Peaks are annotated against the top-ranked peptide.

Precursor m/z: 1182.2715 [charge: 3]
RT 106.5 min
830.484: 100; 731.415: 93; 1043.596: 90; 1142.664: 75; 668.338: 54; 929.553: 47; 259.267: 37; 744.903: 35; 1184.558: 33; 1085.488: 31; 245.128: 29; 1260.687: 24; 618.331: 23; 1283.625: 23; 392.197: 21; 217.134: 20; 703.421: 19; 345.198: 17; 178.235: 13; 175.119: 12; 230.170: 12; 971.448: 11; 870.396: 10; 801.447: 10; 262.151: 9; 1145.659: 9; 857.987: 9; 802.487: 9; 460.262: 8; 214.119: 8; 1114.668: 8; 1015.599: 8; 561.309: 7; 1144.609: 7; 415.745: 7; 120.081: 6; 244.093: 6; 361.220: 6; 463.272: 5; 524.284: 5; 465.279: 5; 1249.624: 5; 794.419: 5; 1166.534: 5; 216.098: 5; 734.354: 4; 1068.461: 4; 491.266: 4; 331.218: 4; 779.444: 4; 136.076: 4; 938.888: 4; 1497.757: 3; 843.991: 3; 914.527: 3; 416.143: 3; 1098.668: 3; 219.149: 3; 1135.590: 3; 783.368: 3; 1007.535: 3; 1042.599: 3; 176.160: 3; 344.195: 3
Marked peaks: Imm-F 120.081 | Imm-Y 136.076 | y1 175.119 | internal-VN 214.119 | internal-NT 216.098 | internal-PF-CO 217.134 | whole tag 230.170 | internal-NE 244.093 | internal-PF 245.128 | y2 262.151 | b1 331.218 | y3-NH3 344.195 | y3 361.220 | internal-PFF 392.197 | internal-NEGD 416.143 | b2 460.262 | internal-VPFF 491.266 | y4 524.284 | b3 561.309 | b4 618.331 | y6 668.338 | a5 703.421 | b5 731.415 | internal-PFFVNE 734.354 | y7 783.368 | a6 802.487 | b6 830.484 | y8 870.396 | b7 929.553 | y9 971.448 | a8 1015.599 | b8 1043.596 | y10-NH3 1068.461 | y10 1085.488 | a9 1114.668 | b9 1142.664 | y11 1184.558 | y12 1283.625 | y14 1497.757
Peptide call: (tmt)-TETGLVVNVPFFVNEGDTLVVNTSDGSYVSR (confident, 99%)
Modifications: a TMT 6/10/11-plex tag on the N-terminus | Elemental formula: C154[13C]4H247N38[15N]O53 | Precursor mass error: -0.3 ppm | Backbone bonds with an ion: 21 of 30 | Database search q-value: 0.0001 | Species: Bacillus subtilis | Measured neutral mass: 3543.793 Da | Order not fixed by the main ion series: P10-D17, T18-L19, G26-S27

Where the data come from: Organism of origin: Bacillus subtilis PY79. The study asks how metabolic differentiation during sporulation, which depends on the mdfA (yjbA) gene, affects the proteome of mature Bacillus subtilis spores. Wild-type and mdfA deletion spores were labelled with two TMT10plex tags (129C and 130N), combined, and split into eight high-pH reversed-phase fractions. Sample conditions: strain: PY79; material: mature spores; extract: high pH reversed-phase peptide fraction; fraction: 4. Digested with trypsin. Instrument: Orbitrap Fusion.